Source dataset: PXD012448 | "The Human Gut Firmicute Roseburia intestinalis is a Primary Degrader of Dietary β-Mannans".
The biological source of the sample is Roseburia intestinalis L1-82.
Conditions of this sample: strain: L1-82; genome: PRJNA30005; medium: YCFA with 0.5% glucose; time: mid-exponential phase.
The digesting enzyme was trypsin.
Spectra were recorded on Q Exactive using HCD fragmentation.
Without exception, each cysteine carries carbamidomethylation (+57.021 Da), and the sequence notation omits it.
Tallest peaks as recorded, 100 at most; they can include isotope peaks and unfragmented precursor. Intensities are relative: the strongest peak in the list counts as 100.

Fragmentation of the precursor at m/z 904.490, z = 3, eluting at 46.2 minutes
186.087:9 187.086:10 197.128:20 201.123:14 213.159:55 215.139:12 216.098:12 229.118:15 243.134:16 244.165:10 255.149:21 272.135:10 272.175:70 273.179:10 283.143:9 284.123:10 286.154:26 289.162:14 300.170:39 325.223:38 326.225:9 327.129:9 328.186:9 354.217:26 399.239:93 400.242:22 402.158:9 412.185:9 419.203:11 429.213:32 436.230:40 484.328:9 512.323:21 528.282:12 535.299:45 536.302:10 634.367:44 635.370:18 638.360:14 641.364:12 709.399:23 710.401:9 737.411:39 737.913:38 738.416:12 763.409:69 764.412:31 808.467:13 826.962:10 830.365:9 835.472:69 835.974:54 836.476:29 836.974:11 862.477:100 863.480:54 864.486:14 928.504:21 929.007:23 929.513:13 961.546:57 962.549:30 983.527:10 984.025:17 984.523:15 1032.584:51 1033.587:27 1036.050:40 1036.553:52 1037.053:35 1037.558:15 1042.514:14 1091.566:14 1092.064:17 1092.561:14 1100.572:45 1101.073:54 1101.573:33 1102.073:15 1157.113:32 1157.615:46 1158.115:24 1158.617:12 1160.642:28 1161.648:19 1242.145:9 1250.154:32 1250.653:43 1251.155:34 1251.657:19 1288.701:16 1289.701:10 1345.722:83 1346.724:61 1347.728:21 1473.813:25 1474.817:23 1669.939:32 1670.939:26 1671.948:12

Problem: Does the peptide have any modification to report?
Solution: Nope.

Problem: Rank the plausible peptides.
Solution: IVWLESQGEPVKGQQAVVEVVFNR
Probability: 0.99

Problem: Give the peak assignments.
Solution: 186.09 (int(QG)); 197.13 (int(PV)); 201.12 (int(VE-28)); 213.16 (b(2)); 215.14 (int(LE-28)); 216.10 (int(SQ)); 229.12 (int(VE)); 243.13 (int(LE)); 272.14 (y(2)-17); 272.18 (int(WL-28)); 273.18 (int(WL-28) iso1); 284.12 (int(GEP)); 286.15 (int(VW)); 289.16 (y(2)); 300.17 (int(WL)); 325.22 (int(PVK)); 326.23 (int(PVK) iso1); 328.19 (int(VVE)); 399.24 (b(3)); 400.24 (b(3) iso1); 402.16 (int(ESQG)); 412.19 (int(QGEP)); 419.20 (y(3)-17); 429.21 (int(WLE)); 436.23 (y(3)); 484.33 (a(4)); 512.32 (b(4)); 528.28 (int(VWLE)); 535.30 (y(4)); 536.30 (y(4) iso1); 634.37 (y(5)); 635.37 (y(5) iso1); 638.36 (int(PVKGQQ)); 641.36 (b(5)); 737.41 (y(13)^2+); 737.91 (y(13)^2+ iso1); 738.42 (y(13)^2+ iso2); 763.41 (y(6)); 764.41 (y(6) iso1); 826.96 (y(15)-17^2+); 835.47 (y(15)^2+); 835.97 (y(15)^2+ iso1); 836.48 (y(15)^2+ iso2); 836.97 (y(15)^2+ iso3); 862.48 (y(7)); 863.48 (y(7) iso1); 864.49 (y(7) iso2); 928.50 (y(17)^2+); 929.01 (y(17)^2+ iso1); 929.51 (y(17)^2+ iso2); 961.55 (y(8)); 962.55 (y(8) iso1); 983.53 (y(18)-18^2+); 984.03 (y(18)-17^2+); 984.52 (y(18)-17^2+ iso1); 1032.58 (y(9)); 1033.59 (y(9) iso1); 1036.05 (y(19)^2+); 1036.55 (y(19)^2+ iso1); 1037.05 (y(19)^2+ iso2); 1037.56 (y(19)^2+ iso3); 1042.51 (b(9)); 1091.57 (y(20)-18^2+); 1092.06 (y(20)-18^2+ iso1); 1092.56 (y(20)-18^2+ iso2); 1100.57 (y(20)^2+); 1101.07 (y(20)^2+ iso1); 1101.57 (y(20)^2+ iso2); 1102.07 (y(20)^2+ iso3); 1157.11 (y(21)^2+); 1157.62 (y(21)^2+ iso1); 1158.12 (y(21)^2+ iso2); 1158.62 (y(21)^2+ iso3); 1160.64 (y(10)); 1161.65 (y(10) iso1); 1250.15 (y(22)^2+); 1250.65 (y(22)^2+ iso1); 1251.16 (y(22)^2+ iso2); 1251.66 (y(22)^2+ iso3); 1288.70 (y(11)); 1289.70 (y(11) iso1); 1345.72 (y(12)); 1346.72 (y(12) iso1); 1347.73 (y(12) iso2); 1473.81 (y(13)); 1474.82 (y(13) iso1); 1669.94 (y(15)); 1670.94 (y(15) iso1); 1671.95 (y(15) iso2)